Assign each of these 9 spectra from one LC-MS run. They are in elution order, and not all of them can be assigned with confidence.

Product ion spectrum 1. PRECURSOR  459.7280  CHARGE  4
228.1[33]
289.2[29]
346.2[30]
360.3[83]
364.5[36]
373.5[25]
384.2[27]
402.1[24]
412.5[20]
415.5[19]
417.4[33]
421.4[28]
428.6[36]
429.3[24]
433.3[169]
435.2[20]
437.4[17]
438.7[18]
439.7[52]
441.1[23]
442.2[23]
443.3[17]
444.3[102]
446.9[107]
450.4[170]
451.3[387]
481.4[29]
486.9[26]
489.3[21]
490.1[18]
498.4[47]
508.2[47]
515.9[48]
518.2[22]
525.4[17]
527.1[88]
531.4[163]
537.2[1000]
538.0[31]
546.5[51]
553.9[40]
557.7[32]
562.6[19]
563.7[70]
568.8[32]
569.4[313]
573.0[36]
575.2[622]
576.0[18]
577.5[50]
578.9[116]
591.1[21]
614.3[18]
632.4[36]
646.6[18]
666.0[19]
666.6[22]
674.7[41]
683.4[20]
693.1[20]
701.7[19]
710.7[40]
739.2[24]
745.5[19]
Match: LNSH(+57.02)M(+15.99)NALHLGSQANR [0.40]; else LNSHM(+15.99)NALH(+57.02)LGSQANR [0.15]; else (+57.02)-LNSHM(+15.99)NALHLGSQANR [0.10]
Annotated peaks, taking the likeliest candidate: 228.1 b2 | 289.2 y2 | 360.3 y3 | 450.4 b12(3+) | 498.4 y9(2+) | 537.2 y14(3+) or b9-H2O(2+) | 575.2 y5 | 632.4 y6

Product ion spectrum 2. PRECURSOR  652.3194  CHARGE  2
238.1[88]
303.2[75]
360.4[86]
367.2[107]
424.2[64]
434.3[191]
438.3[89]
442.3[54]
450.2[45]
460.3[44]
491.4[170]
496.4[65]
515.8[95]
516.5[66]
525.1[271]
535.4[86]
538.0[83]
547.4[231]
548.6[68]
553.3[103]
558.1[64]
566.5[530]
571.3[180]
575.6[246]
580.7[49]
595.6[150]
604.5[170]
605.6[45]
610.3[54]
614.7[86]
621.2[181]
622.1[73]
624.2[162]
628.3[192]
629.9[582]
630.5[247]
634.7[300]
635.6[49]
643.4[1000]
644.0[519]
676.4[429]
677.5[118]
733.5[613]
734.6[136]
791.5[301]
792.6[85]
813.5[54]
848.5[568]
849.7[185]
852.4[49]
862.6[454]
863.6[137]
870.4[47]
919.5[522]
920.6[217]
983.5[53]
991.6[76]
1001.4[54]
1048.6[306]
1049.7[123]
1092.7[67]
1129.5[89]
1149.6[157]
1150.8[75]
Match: GPTEAD(+57.02)ELMKR [0.40]; else GPTEADE(+57.02)LMKR [0.25]; else GPTE(+57.02)ADELMKR [0.05]
Annotated peaks, taking the likeliest candidate: 238.1 b3-H2O | 303.2 y2 | 367.2 b4-H2O | 434.3 y3 | 438.3 b5-H2O | 460.3 y7(2+) | 515.8 y8-H2O(2+) | 525.1 y8(2+) | 547.4 y4 | 548.6 y4 isotope | 566.5 y9-H2O(2+) | 575.6 y9(2+) | 610.3 b6-H2O | 624.2 y10(2+) | 628.3 b6 | 643.4 precursor-H2O(2+) | 676.4 y5 | 677.5 y5 isotope | 848.5 y6 | 849.7 y6 isotope | 852.4 b8-H2O | 870.4 b8 | 919.5 y7 | 920.6 y7 isotope | 983.5 b9-H2O | 1001.4 b9 | 1048.6 y8 | 1049.7 y8 isotope | 1129.5 b10 | 1149.6 y9 | 1150.8 y9 isotope

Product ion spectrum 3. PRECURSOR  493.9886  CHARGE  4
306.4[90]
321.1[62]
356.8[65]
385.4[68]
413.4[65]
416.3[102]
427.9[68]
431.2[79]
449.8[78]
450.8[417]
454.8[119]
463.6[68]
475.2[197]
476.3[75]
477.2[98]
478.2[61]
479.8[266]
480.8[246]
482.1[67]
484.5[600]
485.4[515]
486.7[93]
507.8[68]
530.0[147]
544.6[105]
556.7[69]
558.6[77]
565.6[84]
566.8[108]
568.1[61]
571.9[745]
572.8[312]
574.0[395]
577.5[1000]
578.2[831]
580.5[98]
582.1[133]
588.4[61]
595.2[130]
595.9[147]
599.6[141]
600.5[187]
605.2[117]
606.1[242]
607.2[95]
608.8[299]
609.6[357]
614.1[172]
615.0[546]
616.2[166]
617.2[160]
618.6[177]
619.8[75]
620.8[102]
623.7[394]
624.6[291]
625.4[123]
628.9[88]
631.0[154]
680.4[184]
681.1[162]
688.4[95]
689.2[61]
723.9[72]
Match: QQLRDAEE(+14.02)QM(+15.99)HGMKNK [0.55]; else QQLRDAE(+14.02)EQM(+15.99)HGMKNK [0.20]; else QQLRDAE(+14.02)EQMHGM(+15.99)KNK [0.05]
Annotated peaks, taking the likeliest candidate: 566.8 y9(2+) | 571.9 b14(3+) | 577.5 y5

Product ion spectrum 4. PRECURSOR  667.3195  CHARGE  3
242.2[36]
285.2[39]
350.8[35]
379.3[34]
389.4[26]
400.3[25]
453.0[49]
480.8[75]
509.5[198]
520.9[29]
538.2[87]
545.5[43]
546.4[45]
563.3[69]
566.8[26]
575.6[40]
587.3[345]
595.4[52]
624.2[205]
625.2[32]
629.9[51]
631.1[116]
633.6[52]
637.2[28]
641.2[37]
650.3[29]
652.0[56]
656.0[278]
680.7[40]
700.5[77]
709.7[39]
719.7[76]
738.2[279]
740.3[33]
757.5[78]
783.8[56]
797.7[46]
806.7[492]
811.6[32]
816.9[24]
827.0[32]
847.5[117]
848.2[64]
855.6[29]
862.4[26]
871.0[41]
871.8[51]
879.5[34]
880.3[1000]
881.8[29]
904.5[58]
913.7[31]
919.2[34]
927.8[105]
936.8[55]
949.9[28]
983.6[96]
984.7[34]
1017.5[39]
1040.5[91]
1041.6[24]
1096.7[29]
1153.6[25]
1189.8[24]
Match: LQFHDVAGDIFH(+57.02)QQC(+57.02)K [0.70]
Annotated peaks: 242.2 b2 | 389.4 b3 | 509.5 y7(2+) | 538.2 y13(3+) | 563.3 y4 | 566.8 y8(2+) | 587.3 y14(3+) | 595.4 y9(2+) | 624.2 b5-NH3 or y15-NH3(3+) | 631.1 y10(2+) | 680.7 y11(2+) | 738.2 y12(2+) | 757.5 y5 | 806.7 y13(2+) | 811.6 b7 | 847.5 b14(2+) | 880.3 y14(2+) | 904.5 y6 | 927.8 b15(2+) | 983.6 b9 | 984.7 b9 isotope | 1017.5 y7 | 1096.7 b10 | 1189.8 y9

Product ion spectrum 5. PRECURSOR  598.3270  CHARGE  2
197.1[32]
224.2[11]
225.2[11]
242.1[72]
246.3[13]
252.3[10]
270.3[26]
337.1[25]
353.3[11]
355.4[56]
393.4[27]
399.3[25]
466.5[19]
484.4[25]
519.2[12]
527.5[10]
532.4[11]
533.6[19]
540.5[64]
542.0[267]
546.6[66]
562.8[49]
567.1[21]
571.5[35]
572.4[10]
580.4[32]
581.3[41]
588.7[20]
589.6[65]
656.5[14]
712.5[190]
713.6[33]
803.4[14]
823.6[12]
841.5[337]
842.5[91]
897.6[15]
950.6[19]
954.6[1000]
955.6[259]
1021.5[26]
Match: LKLED(+57.02)FFAR [0.75]
Annotated peaks: 246.3 y2 | 355.4 b3 | 393.4 y3 | 466.5 b4-H2O | 484.4 b4 | 540.5 y4 | 542.0 y8(2+) | 589.6 precursor-H2O(2+) | 656.5 b5 | 712.5 y5 | 713.6 y5 isotope | 841.5 y6 | 842.5 y6 isotope | 950.6 b7 | 954.6 y7 | 955.6 y7 isotope | 1021.5 b8

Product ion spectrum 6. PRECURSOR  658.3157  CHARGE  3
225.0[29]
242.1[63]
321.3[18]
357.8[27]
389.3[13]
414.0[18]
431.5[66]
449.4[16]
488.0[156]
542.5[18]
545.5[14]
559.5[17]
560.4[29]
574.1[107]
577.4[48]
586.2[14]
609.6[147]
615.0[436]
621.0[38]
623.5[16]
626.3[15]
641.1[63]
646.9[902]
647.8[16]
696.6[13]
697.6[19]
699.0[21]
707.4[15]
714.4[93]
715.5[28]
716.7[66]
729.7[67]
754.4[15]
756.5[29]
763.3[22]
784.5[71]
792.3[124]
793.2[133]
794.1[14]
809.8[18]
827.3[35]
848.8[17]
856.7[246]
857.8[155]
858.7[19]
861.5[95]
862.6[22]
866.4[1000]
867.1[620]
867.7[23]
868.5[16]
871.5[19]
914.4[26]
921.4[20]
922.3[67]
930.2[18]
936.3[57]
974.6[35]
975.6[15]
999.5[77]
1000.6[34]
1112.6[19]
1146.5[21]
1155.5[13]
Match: QQLRDAE(+14.02)EQM(+15.99)HGMKNK [0.20]; else QQLRDAEE(+14.02)QM(+15.99)HGMKNK [0.15]
Annotated peaks, taking the likeliest candidate: 357.8 y6(2+) | 431.5 y7(2+) | 577.4 y5 | 699.0 b11(2+) | 714.4 y6 | 715.5 y6 isotope | 793.2 b13(2+) | 856.7 b14(2+) | 861.5 y7 | 862.6 y7 isotope

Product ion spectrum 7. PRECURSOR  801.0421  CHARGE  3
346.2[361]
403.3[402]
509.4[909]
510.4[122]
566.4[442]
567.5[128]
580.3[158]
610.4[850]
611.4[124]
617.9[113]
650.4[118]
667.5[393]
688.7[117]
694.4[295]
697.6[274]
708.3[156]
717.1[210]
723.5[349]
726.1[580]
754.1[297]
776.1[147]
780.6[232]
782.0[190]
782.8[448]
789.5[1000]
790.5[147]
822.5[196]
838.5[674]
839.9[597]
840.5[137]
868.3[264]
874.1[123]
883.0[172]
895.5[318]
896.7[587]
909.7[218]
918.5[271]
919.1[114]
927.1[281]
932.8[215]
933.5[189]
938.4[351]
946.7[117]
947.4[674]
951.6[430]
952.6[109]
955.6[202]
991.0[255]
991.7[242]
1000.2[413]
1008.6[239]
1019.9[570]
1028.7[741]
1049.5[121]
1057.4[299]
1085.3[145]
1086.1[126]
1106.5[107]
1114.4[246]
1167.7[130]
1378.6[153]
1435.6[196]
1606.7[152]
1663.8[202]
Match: unassigned

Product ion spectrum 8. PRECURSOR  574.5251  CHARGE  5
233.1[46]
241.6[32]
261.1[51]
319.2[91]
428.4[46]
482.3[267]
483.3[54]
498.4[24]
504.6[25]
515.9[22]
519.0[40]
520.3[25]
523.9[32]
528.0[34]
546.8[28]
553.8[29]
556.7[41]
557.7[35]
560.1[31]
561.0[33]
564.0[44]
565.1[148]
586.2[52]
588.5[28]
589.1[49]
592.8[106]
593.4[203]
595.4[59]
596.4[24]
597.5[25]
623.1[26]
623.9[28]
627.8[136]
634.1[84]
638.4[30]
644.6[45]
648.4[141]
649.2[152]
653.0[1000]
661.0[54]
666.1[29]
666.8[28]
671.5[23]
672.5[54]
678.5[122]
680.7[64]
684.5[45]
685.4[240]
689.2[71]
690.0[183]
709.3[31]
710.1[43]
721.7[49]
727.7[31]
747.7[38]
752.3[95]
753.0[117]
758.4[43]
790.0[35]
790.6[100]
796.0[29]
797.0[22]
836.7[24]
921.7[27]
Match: unidentified

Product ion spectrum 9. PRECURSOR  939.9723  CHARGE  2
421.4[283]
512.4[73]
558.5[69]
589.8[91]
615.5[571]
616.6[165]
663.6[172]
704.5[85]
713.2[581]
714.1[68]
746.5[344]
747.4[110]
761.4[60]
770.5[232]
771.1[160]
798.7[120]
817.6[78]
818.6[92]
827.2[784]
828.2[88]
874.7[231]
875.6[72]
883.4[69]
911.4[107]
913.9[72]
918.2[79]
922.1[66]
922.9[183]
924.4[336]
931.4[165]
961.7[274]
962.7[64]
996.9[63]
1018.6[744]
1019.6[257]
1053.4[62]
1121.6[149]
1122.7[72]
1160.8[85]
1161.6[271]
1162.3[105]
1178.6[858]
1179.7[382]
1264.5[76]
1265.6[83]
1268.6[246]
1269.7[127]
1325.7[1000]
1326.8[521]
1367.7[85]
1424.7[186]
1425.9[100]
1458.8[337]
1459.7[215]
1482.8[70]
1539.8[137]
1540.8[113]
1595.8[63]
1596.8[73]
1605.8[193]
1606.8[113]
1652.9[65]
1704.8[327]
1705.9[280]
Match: LILDVFC(+57.02)GSQMH(+57.02)FVR [0.70]
Annotated peaks: 421.4 y3 | 589.8 y9(2+) | 615.5 y4 | 616.6 y4 isotope | 663.6 y10(2+) | 713.2 y11(2+) | 746.5 y5 | 747.4 y5 isotope | 761.4 y12-H2O(2+) | 770.5 y12(2+) | 827.2 y13(2+) | 883.4 y14(2+) | 931.4 precursor-H2O(2+) | 961.7 y7 | 962.7 y7 isotope | 1018.6 y8 | 1019.6 y8 isotope | 1161.6 y9-NH3 | 1178.6 y9 | 1179.7 y9 isotope | 1325.7 y10 | 1326.8 y10 isotope | 1424.7 y11 | 1425.9 y11 isotope | 1458.8 b12 | 1459.7 b12 isotope | 1539.8 y12 | 1540.8 y12 isotope | 1605.8 b13 | 1606.8 b13 isotope | 1652.9 y13 | 1704.8 b14 | 1705.9 b14 isotope

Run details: Sample organism: Homo sapiens. Sample conditions: genotype: G6PD site-specific acetyl-lysine K89; extract: in-gel trypsin digest of G6PD band. Digestion: trypsin. Acquisition: CID on LTQ Orbitrap. Expect fragment mass errors of up to 0.5 m/z.